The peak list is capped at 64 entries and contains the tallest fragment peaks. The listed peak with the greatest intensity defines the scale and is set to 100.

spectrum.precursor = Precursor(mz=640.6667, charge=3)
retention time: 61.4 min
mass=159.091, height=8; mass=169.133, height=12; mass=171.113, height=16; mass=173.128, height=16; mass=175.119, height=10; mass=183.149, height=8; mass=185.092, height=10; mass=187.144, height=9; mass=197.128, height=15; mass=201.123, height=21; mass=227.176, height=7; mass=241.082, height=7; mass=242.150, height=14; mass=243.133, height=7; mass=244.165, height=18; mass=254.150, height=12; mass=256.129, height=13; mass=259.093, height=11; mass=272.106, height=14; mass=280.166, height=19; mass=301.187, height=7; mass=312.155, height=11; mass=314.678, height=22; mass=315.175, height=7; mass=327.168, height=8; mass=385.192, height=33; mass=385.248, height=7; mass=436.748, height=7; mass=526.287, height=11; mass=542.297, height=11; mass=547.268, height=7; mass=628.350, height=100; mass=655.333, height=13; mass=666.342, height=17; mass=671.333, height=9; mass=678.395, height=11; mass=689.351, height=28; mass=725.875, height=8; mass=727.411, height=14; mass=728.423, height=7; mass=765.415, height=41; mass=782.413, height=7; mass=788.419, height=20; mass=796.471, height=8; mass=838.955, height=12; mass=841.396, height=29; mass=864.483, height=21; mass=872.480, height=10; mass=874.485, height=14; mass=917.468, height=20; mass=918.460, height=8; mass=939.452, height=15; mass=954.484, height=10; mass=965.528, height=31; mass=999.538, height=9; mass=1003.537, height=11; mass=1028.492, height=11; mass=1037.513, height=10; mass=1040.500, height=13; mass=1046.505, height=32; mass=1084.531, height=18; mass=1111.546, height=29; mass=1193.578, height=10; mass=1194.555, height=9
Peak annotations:
ion	m/z
y2	244.165
y5	628.350
y5^2	314.678
y6	727.411
y7	874.485
y8	1003.537
b6	689.351
b7	788.419
b8	917.468
b9	1046.505
b10	1193.578
b5-H2O	542.297
b6-H2O	671.333
b9-H2O	1028.492
a2	171.113
internal-PC(pam)I	385.192
Rank 1: TPITFEVEEFVPC(pam)IPK, 35%
Precursor neutral mass: 1918.978 Da

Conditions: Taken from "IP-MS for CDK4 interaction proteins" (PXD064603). The sample derives from Homo sapiens. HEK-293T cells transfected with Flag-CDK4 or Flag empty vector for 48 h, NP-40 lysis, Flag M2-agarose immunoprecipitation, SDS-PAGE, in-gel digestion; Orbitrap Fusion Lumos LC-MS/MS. The sample: strain: HEK-293T; material: cells; genotype: Flag empty vector; treatment: anti-Flag immunoprecipitation; time: 48 h after transfection; extract: Flag M2-agarose pull-down, SDS-PAGE. Protease used: trypsin. The instrument was Orbitrap Fusion Lumos, and the fragmentation method was HCD.